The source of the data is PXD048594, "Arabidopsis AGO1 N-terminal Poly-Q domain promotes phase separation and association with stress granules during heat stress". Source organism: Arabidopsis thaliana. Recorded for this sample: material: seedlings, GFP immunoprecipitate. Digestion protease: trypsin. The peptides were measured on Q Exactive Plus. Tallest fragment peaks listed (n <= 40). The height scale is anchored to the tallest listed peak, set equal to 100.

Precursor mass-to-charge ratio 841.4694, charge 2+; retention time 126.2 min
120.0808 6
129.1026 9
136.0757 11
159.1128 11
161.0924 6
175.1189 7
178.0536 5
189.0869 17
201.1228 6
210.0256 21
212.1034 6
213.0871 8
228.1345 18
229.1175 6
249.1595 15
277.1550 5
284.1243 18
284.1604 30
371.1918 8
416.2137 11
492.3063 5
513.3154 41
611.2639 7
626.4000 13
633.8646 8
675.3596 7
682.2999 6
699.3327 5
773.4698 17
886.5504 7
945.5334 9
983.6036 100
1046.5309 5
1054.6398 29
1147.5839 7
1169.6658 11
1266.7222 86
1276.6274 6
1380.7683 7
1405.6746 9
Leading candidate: STLNPDAPLFIPAAVR (prob. 0.99)
PTMs: none | Elemental formula: C77H124N20O22 | Matched intensity: 77% | Cleavages seen: 11 of 15 | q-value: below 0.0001
Ions assigned:
120.0808 6 immonium F
129.1026 9 unknown
136.0757 11 unknown
159.1128 11 unknown
161.0924 6 a2
175.1189 7 y1
178.0536 5 unknown
189.0869 17 b2
201.1228 6 unknown
210.0256 21 unknown
212.1034 6 int. NP
213.0871 8 int. PD
228.1345 18 int. LN
229.1175 6 unknown
249.1595 15 unknown
277.1550 5 unknown
284.1243 18 int. PDA
284.1604 30 b3-H2O
371.1918 8 unknown
416.2137 11 b4
492.3063 5 y9 2+
513.3154 41 y5
611.2639 7 b6-NH3
626.4000 13 y6
633.8646 8 y12 2+
675.3596 7 unknown
682.2999 6 b7-NH3
699.3327 5 b7
773.4698 17 y7
886.5504 7 y8
945.5334 9 unknown
983.6036 100 y9
1046.5309 5 unknown
1054.6398 29 y10
1147.5839 7 unknown
1169.6658 11 y11
1266.7222 86 y12
1276.6274 6 unknown
1380.7683 7 y13
1405.6746 9 unknown